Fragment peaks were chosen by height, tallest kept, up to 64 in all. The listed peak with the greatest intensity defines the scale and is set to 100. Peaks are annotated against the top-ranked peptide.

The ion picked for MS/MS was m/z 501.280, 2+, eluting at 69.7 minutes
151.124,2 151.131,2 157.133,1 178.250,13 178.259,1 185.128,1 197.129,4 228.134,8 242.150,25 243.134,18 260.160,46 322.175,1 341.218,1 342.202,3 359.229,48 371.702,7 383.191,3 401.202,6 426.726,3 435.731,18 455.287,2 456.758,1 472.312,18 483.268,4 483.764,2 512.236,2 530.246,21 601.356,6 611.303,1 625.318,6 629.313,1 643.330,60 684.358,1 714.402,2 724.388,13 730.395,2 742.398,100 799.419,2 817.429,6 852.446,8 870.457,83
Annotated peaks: 260.160 y2, 359.229 y3, 472.312 y4, 601.356 y5, 730.395 y6, 817.429 y7, 185.128 b2, 401.202 b4, 530.246 b5, 643.330 b6, 742.398 b7, 870.457 b8, 242.150 y2-H2O, 243.134 y2-NH3, 341.218 y3-H2O, 342.202 y3-NH3, 455.287 y4-NH3, 799.419 y7-H2O, 383.191 b4-H2O, 512.236 b5-H2O, 625.318 b6-H2O, 724.388 b7-H2O, 852.446 b8-H2O, 157.133 a2, 714.402 a7, 228.134 internal-VQ
Candidate: ALSEELVQL
Probability: 0.99
Elemental formula: C44H76N10O16
Calculated mass: 1000.5441 Da
Share of listed intensity explained: 89%
Bonds covered: 7 of 8
Protein's organism: Homo sapiens
Precursor neutral mass: 1000.545 Da
Order not shown by the fragments: A1-L2

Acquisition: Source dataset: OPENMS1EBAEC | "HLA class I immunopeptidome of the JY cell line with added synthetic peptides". The analysed material came from Homo sapiens. The sample: strain: JY cell line. Was there a digestion step? No, the peptides were measured without protease treatment. Frag. method: CID.